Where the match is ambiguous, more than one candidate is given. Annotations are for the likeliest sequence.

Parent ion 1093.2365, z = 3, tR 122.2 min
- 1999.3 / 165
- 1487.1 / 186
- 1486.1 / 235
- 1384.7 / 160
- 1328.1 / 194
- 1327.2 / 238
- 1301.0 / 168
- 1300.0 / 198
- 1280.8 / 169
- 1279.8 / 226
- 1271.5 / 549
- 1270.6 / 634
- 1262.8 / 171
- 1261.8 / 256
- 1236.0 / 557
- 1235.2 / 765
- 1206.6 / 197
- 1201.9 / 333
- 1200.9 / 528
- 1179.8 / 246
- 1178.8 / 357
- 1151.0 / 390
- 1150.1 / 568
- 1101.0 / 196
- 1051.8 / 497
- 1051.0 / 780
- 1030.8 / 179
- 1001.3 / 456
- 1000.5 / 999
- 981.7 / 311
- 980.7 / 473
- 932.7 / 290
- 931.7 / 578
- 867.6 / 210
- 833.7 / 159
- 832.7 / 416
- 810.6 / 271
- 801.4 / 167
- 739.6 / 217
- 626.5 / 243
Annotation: 1000.5 is y19^2, 1051.0 is y20^2, 1235.2 is y24^2, 1270.6 is y25^2, 931.7 is y8, 1150.1 is y22^2, 1200.9 is y11, 980.7 is b9, 832.7 is y7, 1178.8 is b11, 1201.9 is y11 iso1, 981.7 is b9 iso1, 932.7 is y8 iso1, 810.6 is b7, 1179.8 is b11 iso1, 626.5 is b5, 1327.2 is y26^2, 1486.1 is y14, 1279.8 is b12, 739.6 is b6, 867.6 is b8, 1300.0 is y12, 1206.6 is y23^2, 1487.1 is y14 iso1, 1030.8 is y9, 1280.8 is b12 iso1, 1301.0 is y12 iso1, 801.4 is y15^2, 1999.3 is y19, 1384.7 is y27^2, 833.7 is y7 iso1
Leading candidate: MLEHDIAGLVVTPADDDGEVLGVVTKTDVLR [very high, 99%]
Modifications: none | Calculated monoisotopic mass: 3276.6912 Da | Precursor mass error: -1.1 ppm | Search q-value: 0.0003 | From protein: CBS domain-containing protein (FQA18_03875, A0A558GDP7) | Residues: 226-256

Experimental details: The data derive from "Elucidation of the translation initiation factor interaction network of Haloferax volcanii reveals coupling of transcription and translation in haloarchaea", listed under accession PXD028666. Origin (species): Haloferax volcanii. The study maps the protein-protein interaction network of archaeal translation initiation factors and RNA polymerase subunits in Haloferax volcanii. N-terminally His6-tagged baits were overproduced in deletion or wild-type strains, affinity isolated under high salt, and co-isolated proteins identified by LC-MS/MS, with DHFR-overproducing and empty-vector strains as negative controls, in three biological replicates. Sample conditions: material: cytoplasmic extract, nickel affinity eluate; extract: His6-tag co-affinity isolation, tryptic digest. Enzyme: trypsin. The spectra come from LTQ Orbitrap Velos, and fragmentation was by CID. Expect fragment mass errors of up to 0.5 m/z.